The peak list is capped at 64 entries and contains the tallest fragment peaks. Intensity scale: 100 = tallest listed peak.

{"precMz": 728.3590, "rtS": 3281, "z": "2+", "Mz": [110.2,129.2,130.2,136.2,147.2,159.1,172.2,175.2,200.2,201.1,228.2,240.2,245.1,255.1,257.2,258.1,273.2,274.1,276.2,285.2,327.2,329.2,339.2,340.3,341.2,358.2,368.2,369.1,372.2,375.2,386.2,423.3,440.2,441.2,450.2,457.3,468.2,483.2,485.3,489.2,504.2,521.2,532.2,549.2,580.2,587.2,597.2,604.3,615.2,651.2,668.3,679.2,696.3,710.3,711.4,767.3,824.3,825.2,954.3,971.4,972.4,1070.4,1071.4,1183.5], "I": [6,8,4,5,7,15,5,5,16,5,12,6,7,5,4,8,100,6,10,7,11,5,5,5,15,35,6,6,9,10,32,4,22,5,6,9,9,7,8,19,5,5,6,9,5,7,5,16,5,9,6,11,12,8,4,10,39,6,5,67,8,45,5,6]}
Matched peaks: 129.2 -> y1-H2O, 136.2 -> imm. Y, 147.2 -> y1, 159.1 -> b2, 245.1 -> a3, 255.1 -> b3-H2O, 258.1 -> y2-H2O, 273.2 -> b3, 276.2 -> y2, 358.2 -> a4 or y3-NH3, 368.2 -> b4-H2O, 375.2 -> y3, 386.2 -> b4, 457.3 -> a5, 468.2 -> b5-NH3, 485.3 -> b5, 489.2 -> y4, 587.2 -> y5-NH3, 604.3 -> y5, 615.2 -> b6-NH3, 767.3 -> y6, 824.3 -> y7, 825.2 -> y7 isotope, 954.3 -> y8-NH3, 971.4 -> y8, 972.4 -> y8 isotope, 1070.4 -> y9, 1071.4 -> y9 isotope
Call: TGNIVFGYDNVEK
Confidence: 99%
Mods: none | Theoretical neutral mass: 1454.7042 Da | Precursor mass error: -0.5 ppm | Explained intensity: 65% | Bond coverage: 11 of 12 | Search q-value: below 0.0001 | Protein's organism: Salmonella phage | Neutral mass: 1454.703 Da

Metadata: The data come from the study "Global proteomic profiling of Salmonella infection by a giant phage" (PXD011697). The sample is from Salmonella phage SPN3US. Sample conditions: material: cells; medium: M9CA medium with glucose. The peptides result from digestion with trypsin. The measurements were made on Orbitrap Fusion Lumos. Fragment m/z values are accurate only to about 0.5.